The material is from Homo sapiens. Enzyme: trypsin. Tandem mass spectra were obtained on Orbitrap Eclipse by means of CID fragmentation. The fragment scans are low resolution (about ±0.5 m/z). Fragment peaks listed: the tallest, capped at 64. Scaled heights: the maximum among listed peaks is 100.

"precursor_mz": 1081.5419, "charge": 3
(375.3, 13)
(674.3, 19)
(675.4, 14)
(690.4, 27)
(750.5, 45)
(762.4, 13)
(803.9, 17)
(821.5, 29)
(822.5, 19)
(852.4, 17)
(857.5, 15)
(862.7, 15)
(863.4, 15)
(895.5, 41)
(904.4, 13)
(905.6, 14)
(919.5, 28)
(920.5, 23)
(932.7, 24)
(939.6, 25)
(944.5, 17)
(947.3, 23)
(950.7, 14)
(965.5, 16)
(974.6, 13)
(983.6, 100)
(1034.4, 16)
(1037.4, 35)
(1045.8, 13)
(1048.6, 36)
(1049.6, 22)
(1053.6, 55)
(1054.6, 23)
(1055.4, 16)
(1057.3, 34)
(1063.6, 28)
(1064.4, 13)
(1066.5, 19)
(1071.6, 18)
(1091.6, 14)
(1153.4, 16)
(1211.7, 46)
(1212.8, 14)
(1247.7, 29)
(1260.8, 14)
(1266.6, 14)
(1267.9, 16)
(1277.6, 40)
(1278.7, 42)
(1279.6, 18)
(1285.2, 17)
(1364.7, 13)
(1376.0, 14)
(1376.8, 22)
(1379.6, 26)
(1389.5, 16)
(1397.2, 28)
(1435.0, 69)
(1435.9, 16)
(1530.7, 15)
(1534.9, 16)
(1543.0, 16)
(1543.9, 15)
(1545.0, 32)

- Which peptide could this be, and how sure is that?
  (+304.21)-DSPASTSSDNLGSLQNSGTAQVFSLVAER
Est. probability: 99%

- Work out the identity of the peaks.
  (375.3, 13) [y3]
(674.3, 19) [y6]
(675.4, 14) [none]
(690.4, 27) [none]
(750.5, 45) [none]
(762.4, 13) [b5]
(803.9, 17) [y15++]
(821.5, 29) [y7]
(822.5, 19) [y7 M+1]
(852.4, 17) [none]
(857.5, 15) [none]
(862.7, 15) [none]
(863.4, 15) [b6]
(895.5, 41) [none]
(904.4, 13) [none]
(905.6, 14) [none]
(919.5, 28) [none]
(920.5, 23) [y8]
(932.7, 24) [y18++]
(939.6, 25) [none]
(944.5, 17) [none]
(947.3, 23) [none]
(950.7, 14) [none]
(965.5, 16) [none]
(974.6, 13) [b17-H2O++]
(983.6, 100) [b17++]
(1034.4, 16) [none]
(1037.4, 35) [b8]
(1045.8, 13) [none]
(1048.6, 36) [y9]
(1049.6, 22) [y9 M+1]
(1053.6, 55) [b19-H2O++]
(1054.6, 23) [none]
(1055.4, 16) [none]
(1057.3, 34) [none]
(1063.6, 28) [none]
(1064.4, 13) [none]
(1066.5, 19) [none]
(1071.6, 18) [none]
(1091.6, 14) [none]
(1153.4, 16) [none]
(1211.7, 46) [b22++]
(1212.8, 14) [none]
(1247.7, 29) [none]
(1260.8, 14) [none]
(1266.6, 14) [b10]
(1267.9, 16) [none]
(1277.6, 40) [y12]
(1278.7, 42) [none]
(1279.6, 18) [none]
(1285.2, 17) [none]
(1364.7, 13) [y13]
(1376.0, 14) [none]
(1376.8, 22) [none]
(1379.6, 26) [b11]
(1389.5, 16) [none]
(1397.2, 28) [none]
(1435.0, 69) [b26++]
(1435.9, 16) [none]
(1530.7, 15) [none]
(1534.9, 16) [b28++]
(1543.0, 16) [none]
(1543.9, 15) [none]
(1545.0, 32) [none]